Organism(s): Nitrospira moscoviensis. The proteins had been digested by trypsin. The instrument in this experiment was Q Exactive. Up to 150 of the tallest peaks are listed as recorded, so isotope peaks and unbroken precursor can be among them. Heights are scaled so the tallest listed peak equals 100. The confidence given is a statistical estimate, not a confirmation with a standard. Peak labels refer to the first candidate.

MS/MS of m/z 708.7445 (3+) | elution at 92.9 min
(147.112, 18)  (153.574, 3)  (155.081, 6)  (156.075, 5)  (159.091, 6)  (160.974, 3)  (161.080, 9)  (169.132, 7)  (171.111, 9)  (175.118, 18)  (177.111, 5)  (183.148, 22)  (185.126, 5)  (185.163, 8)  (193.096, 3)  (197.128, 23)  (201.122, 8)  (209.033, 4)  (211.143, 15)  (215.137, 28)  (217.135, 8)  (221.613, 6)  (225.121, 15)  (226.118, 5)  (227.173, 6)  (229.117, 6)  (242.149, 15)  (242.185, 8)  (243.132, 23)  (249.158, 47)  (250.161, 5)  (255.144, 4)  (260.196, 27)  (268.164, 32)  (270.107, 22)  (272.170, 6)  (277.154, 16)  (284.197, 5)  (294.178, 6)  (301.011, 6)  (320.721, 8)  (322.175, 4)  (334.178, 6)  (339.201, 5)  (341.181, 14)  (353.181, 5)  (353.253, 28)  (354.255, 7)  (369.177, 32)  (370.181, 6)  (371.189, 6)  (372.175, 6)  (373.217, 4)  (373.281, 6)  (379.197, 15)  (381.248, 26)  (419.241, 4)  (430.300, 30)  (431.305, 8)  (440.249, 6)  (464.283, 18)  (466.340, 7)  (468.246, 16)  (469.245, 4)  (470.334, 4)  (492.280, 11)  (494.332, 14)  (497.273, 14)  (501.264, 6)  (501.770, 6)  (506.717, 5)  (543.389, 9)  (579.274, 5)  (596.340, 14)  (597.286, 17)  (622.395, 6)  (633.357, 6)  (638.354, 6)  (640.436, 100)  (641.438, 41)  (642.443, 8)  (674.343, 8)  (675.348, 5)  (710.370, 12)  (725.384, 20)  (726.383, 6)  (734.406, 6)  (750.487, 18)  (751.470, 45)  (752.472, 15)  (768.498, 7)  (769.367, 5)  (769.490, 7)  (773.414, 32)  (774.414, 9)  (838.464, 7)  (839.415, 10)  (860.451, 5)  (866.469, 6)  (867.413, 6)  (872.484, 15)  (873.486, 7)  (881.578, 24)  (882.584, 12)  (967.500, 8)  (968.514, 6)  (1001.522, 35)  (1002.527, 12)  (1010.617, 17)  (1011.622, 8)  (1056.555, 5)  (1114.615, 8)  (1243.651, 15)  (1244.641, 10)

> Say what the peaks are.
y(1) +K = 147.112 | y(2) +L = 260.196 | y(3) +I = 373.281 | y(4) +G = 430.300 | y(5) +I = 543.389 | y(6) +P = 640.436 | y(6)^2+ = 320.721 | y(7) +Q = 768.498 | y(8) +I = 881.578 | y(9) +E = 1010.617 | b(2) +YL = 277.154 | b(6) = 674.343 | b(7) +V = 773.414 | b(8) +V = 872.484 | b(9) +E = 1001.522 | b(9)^2+ = 501.264 | b(10) +L = 1114.615 | b(11) +E = 1243.651 | y(2)-H2O = 242.185 | y(7)-NH3 = 751.470 | a(2) = 249.158 | int(PIG) = 268.164 | int(PGD) = 270.107 | int(IGI) = 284.197 | int(IQP) = 339.201 | int(EIQ-H2O) = 353.181 | int(PGDV) = 369.177 | int(EIQ) = 371.189 | int(ELE) = 372.175 | int(PIGI) = 381.248 | int(EIQP) = 468.246 | int(PIGIL) = 494.332 | int(PGDVVE) = 597.286 | a(2) M+1 = 250.161 | int(PGDV) M+1 = 370.181 | y(4) M+1 = 431.305 | int(EIQP) M+1 = 469.245 | b(9)^2+ M+1 = 501.770 | y(6) M+1 = 641.438 | y(6) M+2 = 642.443 | b(6) M+1 = 675.348 | y(7)-NH3 M+1 = 752.472 | b(7) M+1 = 774.414 | b(8) M+1 = 873.486 | y(8) M+1 = 882.584 | b(9) M+1 = 1002.527 | y(9) M+1 = 1011.622

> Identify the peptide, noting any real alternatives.
1. YLKPGDVVELEIQPIGILK (0.99)

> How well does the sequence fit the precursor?
From the calculated m/z, 708.7487, an error of -5.9 ppm follows.

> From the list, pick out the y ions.
y1, y2, y3, y4, y5, y6, y7, y8 and y9.